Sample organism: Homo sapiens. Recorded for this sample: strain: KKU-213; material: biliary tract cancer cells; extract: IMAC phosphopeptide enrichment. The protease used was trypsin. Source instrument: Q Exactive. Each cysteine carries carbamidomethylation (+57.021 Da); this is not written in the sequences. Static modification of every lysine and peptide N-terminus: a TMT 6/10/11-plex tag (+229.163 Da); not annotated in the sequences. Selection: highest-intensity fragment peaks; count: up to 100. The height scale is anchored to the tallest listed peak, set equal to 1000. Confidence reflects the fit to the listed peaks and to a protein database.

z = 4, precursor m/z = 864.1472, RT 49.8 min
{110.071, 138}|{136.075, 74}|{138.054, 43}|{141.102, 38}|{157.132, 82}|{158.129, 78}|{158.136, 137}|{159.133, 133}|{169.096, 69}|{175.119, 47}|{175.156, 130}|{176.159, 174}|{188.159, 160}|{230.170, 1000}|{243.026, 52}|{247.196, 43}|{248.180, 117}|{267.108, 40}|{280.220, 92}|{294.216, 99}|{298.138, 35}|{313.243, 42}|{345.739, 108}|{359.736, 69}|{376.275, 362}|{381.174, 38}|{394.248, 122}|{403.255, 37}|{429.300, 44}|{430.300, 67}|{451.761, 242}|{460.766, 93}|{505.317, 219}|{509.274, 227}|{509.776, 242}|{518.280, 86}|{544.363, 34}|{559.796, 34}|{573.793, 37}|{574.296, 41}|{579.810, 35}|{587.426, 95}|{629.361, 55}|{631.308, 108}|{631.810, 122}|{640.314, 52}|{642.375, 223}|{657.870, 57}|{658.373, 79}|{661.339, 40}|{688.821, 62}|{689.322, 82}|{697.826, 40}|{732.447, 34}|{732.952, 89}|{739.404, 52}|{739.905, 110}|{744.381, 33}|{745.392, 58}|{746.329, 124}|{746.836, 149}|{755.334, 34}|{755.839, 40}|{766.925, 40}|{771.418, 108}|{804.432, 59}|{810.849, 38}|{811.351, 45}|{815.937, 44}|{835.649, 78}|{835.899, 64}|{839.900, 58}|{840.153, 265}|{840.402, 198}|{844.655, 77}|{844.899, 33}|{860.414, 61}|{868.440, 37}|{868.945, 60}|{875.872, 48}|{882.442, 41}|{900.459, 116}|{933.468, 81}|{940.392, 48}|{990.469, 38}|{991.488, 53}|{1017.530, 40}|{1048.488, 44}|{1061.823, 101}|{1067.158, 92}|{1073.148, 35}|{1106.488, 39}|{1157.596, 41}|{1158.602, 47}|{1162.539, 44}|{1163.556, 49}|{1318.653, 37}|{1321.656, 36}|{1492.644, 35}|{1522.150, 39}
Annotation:
ion	m/z
y1 +K	376.28
y2 +E	505.32
y3 +H	642.38
y4 +E	771.42
y5 +E	900.46
y6²⁺ +K	629.36
y7²⁺ +G	657.87
y8²⁺ +Y	739.40
y10²⁺ +EE	868.44
b1 +K	587.43
b1²⁺	294.22
b2²⁺ +M	359.74
y5-H2O	882.44
b3-H3PO4²⁺	394.25
b4-H3PO4²⁺	451.76
b5-H3PO4²⁺	509.27
b6-H3PO4²⁺	573.79
b7-H3PO4²⁺	631.31
b8-H3PO4²⁺	688.82
b9-H3PO4²⁺	746.33
b10-H3PO4²⁺	810.85
immonium H	110.07
immonium Y	136.08
tag ion	230.17
b5-H3PO4²⁺ 13C	509.78
b6-H3PO4²⁺ 13C	574.30
b7-H3PO4²⁺ 13C	631.81
y7²⁺ 13C	658.37
b8-H3PO4²⁺ 13C	689.32
b9-H3PO4²⁺ 13C	746.84
b10-H3PO4²⁺ 13C	811.35
y10²⁺ 13C	868.95
Possible sequences:
#1 KMS(+79.97)DDEDDDEEEYGKEEHEK (almost certain)
Modifications: phosphorylation on S3
Elemental formula: C130[13C]16H226N29[15N]4O58PS
Error: -0.8 ppm
From protein: Transcription elongation factor SPT6 (SUPT6H, Q7KZ85)
Residues: 123-142
Taxon: Homo sapiens
Precursor neutral mass: 3452.560 Da